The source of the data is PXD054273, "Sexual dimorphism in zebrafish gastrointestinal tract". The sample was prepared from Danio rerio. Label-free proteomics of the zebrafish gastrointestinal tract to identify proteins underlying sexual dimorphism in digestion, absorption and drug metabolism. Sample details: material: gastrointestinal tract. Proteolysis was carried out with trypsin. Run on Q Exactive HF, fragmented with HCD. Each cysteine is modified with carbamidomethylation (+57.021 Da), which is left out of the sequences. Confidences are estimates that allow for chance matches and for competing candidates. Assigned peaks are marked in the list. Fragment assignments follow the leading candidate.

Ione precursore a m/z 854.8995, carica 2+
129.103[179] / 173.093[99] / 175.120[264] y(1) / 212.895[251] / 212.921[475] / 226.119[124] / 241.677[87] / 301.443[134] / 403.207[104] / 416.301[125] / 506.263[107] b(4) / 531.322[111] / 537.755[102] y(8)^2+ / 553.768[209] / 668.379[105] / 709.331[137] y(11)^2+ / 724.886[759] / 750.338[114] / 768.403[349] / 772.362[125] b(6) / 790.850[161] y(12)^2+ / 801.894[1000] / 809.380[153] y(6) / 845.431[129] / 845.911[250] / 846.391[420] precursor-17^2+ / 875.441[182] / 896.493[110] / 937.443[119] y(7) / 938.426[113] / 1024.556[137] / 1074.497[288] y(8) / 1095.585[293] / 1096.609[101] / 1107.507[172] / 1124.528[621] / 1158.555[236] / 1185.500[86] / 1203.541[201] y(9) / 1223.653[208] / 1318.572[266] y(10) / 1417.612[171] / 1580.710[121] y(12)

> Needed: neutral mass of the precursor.
It comes to 1707.784 Da, via (m/z − 1.00728) × 2.

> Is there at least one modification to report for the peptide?
The answer is no.

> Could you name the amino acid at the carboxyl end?
Arginine, i.e. R.

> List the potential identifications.
- KYVDEHQNEYVER (firm, 99%)

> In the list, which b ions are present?
b4 and b6.